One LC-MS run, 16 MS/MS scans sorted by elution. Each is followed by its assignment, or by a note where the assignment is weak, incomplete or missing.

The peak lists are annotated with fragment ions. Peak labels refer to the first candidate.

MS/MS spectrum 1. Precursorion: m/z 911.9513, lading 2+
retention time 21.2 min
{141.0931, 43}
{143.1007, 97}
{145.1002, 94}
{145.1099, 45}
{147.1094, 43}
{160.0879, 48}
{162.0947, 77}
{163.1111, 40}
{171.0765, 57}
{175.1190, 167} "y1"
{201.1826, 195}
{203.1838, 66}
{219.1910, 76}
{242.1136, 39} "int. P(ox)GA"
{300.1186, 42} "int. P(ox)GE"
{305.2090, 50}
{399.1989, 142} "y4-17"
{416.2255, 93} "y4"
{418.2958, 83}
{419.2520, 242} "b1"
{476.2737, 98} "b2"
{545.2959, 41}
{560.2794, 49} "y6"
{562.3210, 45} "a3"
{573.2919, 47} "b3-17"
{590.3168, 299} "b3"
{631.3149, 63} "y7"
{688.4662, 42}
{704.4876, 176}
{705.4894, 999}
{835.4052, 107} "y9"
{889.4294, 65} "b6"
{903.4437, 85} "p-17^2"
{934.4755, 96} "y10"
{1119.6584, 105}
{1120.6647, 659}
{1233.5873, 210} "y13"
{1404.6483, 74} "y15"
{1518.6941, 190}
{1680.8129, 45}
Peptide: (itraq8)-NGNP(ox)GEVGFAGSP(ox)GAR, 0.70; or something else, 0.30

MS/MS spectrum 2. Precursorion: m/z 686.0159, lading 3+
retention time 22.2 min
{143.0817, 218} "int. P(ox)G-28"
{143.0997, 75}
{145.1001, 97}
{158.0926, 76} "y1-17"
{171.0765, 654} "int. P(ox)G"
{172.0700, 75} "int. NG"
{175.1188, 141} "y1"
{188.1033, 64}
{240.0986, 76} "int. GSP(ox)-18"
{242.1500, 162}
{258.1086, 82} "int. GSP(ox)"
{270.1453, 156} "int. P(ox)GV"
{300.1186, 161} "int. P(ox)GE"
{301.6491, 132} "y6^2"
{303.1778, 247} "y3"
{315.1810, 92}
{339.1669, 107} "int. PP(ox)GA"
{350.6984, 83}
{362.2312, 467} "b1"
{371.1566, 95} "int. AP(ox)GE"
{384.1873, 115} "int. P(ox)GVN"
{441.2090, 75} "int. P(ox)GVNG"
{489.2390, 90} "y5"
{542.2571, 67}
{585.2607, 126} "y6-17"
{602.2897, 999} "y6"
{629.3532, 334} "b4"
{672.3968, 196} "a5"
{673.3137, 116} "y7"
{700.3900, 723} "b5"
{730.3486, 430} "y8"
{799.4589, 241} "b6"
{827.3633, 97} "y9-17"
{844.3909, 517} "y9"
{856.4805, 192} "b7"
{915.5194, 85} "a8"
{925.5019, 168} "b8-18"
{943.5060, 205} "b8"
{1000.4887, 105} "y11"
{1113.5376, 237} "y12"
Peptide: (itraq8)-GPP(ox)GAVGSP(ox)GVNGAP(ox)GEAGR, 0.70; or something else, 0.30

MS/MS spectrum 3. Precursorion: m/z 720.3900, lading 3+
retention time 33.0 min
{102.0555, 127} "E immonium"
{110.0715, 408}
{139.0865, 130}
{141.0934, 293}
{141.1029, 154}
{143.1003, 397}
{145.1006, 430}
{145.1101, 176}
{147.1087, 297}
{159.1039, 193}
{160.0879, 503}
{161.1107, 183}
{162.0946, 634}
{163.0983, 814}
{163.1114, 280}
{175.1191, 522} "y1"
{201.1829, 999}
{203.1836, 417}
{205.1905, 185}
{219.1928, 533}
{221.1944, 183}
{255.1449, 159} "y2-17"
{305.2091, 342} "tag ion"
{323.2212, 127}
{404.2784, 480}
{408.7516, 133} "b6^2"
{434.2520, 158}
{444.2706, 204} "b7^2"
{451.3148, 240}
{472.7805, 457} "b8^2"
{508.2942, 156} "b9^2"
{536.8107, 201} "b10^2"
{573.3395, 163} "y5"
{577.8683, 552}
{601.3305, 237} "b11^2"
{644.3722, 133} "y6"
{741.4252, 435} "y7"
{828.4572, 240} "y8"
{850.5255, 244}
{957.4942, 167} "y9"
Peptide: (itraq8)-RGLGAGAGAGEESPATSLPR picked at isotope +1, 0.99

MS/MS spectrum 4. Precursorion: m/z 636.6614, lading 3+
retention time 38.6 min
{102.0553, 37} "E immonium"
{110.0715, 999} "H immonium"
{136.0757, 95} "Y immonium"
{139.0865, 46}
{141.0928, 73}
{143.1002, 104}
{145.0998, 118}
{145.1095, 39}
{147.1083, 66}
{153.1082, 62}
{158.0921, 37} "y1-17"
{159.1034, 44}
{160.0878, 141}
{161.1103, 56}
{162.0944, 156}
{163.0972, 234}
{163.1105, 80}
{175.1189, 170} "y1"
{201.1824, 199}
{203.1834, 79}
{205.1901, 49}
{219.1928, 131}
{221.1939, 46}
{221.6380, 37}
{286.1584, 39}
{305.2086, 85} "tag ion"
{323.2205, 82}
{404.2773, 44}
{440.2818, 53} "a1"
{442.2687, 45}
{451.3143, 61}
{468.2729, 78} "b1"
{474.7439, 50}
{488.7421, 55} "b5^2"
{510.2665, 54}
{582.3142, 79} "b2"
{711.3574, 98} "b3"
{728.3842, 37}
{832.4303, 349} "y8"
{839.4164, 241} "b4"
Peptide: (itraq8)-YNEQHVPGSPFTAR picked at isotope +1, 0.99

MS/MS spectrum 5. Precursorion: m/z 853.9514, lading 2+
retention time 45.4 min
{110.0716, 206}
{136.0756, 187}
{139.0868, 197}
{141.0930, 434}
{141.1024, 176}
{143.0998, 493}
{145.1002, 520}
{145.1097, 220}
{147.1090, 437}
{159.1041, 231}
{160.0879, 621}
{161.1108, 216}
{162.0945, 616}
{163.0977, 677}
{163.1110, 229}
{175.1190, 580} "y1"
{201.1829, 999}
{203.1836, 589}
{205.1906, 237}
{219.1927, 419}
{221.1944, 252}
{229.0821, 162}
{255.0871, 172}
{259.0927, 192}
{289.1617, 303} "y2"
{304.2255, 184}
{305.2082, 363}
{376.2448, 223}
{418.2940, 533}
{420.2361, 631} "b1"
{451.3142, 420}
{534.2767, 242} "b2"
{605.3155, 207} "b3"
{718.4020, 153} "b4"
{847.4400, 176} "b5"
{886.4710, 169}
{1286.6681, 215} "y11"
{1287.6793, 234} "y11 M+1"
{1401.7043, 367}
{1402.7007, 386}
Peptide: (itraq8)-DNALELSQLENR picked at isotope +1, 0.99

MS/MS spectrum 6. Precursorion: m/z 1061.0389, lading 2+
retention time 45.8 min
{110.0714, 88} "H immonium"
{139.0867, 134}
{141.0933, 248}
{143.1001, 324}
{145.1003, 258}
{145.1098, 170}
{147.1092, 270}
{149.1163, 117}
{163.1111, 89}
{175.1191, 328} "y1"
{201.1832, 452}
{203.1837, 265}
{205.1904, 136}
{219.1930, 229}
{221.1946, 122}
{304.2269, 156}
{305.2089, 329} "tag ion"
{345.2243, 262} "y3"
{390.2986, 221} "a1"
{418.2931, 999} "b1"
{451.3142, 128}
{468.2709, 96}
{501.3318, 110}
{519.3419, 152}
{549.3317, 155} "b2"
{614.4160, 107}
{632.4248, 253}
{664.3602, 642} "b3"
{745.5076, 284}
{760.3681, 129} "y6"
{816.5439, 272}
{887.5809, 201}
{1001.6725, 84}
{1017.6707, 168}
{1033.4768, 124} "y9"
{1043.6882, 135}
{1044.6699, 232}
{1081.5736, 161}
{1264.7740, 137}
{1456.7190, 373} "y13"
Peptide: (itraq8)-IMDPNIVGSEHYDVAR picked at isotope +1, 0.85; or something else, 0.15

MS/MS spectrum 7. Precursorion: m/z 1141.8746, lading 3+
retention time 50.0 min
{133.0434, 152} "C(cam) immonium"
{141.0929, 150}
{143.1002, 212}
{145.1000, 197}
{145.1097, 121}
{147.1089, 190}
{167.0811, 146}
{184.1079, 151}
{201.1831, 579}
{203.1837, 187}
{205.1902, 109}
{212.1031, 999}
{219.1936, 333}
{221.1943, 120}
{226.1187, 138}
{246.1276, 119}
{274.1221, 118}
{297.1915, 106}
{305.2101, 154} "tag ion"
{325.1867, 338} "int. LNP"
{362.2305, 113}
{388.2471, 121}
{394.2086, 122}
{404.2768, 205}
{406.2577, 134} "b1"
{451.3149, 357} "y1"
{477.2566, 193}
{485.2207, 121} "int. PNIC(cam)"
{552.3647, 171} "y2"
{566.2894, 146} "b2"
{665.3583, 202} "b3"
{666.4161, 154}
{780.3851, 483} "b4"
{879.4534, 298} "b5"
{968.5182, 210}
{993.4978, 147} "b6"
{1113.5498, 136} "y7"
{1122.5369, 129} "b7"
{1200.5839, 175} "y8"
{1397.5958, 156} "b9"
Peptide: (itraq8)-TC(cam)VDVNEC(cam)DLNPNIC(cam)LSGTC(cam)ENTK(itraq8) picked at isotope +2, 0.90

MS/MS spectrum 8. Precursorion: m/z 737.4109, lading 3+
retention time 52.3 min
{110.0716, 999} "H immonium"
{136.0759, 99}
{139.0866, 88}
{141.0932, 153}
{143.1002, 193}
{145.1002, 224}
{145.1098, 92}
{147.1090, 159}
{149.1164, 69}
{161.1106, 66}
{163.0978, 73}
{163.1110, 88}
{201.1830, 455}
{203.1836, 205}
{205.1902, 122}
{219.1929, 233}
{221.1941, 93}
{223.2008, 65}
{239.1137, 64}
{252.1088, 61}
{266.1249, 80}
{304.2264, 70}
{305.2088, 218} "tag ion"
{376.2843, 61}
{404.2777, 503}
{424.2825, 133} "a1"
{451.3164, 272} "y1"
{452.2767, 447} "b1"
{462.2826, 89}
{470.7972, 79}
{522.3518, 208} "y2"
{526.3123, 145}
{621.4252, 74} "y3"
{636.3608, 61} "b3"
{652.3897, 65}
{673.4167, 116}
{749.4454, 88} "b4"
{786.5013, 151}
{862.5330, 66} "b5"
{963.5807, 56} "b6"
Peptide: (itraq8)-FPSLLTHNENMVAK(itraq8) picked at isotope +1, 0.90; or (itraq8)-FPSLLTHN(deam)ENMVAK(itraq8), 0.05

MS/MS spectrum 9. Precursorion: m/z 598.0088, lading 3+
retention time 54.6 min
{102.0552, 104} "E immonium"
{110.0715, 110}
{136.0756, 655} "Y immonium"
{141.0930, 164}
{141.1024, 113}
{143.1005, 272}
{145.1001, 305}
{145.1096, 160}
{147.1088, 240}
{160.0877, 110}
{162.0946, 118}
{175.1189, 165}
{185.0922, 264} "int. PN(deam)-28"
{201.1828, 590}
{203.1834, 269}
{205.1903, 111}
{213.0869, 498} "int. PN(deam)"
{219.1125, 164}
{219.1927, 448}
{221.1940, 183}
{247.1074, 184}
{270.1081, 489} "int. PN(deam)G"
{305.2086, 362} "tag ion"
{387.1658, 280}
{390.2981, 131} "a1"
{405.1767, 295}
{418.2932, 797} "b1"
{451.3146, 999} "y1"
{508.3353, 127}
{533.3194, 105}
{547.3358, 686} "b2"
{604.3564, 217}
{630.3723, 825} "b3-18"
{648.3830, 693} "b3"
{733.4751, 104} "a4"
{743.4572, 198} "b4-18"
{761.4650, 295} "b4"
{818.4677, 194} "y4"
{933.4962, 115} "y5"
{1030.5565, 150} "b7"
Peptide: (itraq8)-IETIPN(deam)GYFK(itraq8) picked at isotope +1, 0.90

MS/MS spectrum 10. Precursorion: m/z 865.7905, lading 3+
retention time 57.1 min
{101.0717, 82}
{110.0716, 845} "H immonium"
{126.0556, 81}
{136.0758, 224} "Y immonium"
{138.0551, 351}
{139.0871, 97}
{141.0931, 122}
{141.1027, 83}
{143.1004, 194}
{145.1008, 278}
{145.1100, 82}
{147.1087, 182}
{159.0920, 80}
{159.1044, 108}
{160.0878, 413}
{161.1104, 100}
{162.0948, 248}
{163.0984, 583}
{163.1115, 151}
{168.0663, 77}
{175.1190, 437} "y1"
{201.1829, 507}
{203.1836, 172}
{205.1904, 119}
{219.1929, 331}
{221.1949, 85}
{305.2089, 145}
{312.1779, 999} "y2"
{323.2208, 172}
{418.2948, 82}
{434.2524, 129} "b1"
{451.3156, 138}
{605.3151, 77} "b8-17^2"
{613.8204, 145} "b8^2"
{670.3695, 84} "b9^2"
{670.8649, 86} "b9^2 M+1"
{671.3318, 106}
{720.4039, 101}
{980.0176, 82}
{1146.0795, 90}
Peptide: (itraq8)-EGAIHREELVYELNPLDHR picked at isotope +1, 0.75; or something else, 0.25

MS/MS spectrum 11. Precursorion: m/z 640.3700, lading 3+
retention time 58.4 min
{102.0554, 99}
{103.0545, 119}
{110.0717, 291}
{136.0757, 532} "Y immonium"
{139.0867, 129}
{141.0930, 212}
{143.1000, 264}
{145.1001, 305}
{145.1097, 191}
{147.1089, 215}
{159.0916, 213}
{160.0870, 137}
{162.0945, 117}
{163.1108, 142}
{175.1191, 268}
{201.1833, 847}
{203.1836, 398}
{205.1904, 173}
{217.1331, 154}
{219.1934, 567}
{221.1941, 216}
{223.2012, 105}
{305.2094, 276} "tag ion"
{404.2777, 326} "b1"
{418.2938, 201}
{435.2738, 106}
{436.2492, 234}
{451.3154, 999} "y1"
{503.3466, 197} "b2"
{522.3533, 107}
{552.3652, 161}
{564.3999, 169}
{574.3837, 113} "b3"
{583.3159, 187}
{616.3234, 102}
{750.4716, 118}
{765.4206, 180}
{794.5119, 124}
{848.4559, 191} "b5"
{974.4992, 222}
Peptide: (itraq8)-VVAC(cam)NLYPFVK(itraq8) picked at isotope +1, 0.98

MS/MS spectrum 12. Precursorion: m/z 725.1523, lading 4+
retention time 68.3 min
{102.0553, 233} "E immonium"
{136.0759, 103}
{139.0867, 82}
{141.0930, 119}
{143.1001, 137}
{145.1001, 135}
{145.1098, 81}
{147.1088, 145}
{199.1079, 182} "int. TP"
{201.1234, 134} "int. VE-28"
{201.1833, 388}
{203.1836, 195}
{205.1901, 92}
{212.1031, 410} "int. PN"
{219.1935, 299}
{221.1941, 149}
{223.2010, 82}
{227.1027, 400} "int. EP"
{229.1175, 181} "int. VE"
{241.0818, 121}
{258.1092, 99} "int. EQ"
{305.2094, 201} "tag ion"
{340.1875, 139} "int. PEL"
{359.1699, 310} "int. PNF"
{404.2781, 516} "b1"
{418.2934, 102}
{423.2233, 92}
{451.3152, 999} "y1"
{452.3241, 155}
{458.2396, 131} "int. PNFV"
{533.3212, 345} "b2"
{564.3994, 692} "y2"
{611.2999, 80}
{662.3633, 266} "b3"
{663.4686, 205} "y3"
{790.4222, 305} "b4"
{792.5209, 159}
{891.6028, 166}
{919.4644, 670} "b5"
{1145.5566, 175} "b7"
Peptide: (itraq8)-VEEQEPELTSTPNFVVEVIK(itraq8) picked at isotope +2, 0.95

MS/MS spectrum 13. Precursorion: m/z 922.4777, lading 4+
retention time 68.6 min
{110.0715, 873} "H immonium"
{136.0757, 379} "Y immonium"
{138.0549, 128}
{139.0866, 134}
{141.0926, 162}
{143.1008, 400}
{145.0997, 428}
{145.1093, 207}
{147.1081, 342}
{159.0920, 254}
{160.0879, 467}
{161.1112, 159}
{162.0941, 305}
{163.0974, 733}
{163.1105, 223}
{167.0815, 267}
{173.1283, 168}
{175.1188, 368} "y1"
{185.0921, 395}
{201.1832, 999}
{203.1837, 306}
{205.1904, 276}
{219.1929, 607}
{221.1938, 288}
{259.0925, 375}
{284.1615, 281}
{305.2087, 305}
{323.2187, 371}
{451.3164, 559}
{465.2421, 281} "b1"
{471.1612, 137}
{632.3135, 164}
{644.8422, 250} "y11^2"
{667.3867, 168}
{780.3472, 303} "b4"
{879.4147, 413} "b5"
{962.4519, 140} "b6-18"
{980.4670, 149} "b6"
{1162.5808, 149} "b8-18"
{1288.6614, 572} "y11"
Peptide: (itraq8)-C(cam)EEGVTVTTPSLSGAGSYLALPALTNTHHELR picked at isotope +1, 0.60; or something else, 0.40

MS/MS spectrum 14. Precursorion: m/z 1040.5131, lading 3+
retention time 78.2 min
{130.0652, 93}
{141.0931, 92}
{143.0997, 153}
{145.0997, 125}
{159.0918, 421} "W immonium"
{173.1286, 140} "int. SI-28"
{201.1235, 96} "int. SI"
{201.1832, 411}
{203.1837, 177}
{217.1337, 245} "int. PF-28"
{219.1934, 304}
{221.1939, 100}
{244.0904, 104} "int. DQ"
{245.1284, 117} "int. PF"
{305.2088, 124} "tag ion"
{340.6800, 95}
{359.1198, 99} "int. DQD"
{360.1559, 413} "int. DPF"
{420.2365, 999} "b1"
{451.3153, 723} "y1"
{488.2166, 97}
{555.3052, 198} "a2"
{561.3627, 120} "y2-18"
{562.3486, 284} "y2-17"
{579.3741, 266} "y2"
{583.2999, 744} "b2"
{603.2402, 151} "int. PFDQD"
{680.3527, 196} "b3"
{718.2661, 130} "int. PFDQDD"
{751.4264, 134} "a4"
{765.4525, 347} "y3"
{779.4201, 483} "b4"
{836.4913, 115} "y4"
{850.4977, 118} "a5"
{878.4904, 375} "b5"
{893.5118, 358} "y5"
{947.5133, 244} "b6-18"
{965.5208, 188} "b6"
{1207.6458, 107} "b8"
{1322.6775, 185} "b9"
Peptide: (itraq8)-DYPVVSIEDPFDQDDWGAWQK(itraq8) picked at isotope +1, 0.98

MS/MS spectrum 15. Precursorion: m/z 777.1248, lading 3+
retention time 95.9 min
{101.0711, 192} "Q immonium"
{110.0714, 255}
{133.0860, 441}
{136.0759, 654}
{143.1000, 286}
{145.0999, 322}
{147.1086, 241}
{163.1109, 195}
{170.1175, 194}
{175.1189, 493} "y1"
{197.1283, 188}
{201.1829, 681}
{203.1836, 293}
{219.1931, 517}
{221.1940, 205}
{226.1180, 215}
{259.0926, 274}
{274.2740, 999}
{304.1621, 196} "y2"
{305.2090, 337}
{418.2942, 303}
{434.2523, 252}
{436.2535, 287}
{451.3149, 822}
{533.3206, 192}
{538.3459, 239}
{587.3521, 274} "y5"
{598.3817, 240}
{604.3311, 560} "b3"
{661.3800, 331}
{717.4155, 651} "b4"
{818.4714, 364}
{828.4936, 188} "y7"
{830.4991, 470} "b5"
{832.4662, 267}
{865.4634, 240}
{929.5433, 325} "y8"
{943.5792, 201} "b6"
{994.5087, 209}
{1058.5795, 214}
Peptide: (itraq8)-GQNLLLTNLQTIQGILER picked at isotope +1, 0.85; or (itraq8)-GQNLLLTNLQ(deam)TIQGILER, 0.10

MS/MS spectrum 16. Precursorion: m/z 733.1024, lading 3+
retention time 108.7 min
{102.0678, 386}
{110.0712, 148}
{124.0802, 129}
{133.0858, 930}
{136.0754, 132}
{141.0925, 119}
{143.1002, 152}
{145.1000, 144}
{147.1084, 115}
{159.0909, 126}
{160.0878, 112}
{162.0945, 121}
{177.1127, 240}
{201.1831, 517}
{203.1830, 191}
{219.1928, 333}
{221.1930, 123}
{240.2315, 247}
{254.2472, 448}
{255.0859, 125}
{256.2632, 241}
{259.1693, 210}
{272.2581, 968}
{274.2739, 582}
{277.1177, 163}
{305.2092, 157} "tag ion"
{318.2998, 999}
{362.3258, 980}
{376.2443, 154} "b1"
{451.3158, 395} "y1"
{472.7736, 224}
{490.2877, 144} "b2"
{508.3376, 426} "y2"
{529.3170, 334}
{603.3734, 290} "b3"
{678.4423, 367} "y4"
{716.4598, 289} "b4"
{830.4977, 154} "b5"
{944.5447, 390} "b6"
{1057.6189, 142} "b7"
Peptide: (itraq8)-ANLINNIFELAGLGK(itraq8) picked at isotope +2, 0.99

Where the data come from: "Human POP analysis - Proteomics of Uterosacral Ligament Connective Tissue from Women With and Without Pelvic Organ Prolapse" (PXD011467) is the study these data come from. The biological source of the sample is Homo sapiens. The study looks for proteins that differ in uterosacral ligament connective tissue between women with pelvic organ prolapse and control women. Tissue from four prolapse patients and four controls was labelled with iTRAQ, and the labelled samples were pooled and analysed together; candidates were checked by western blot. Recorded for this sample: material: uterosacral ligament connective tissue. Digestion: trypsin. Mass spectrometer used: Q Exactive.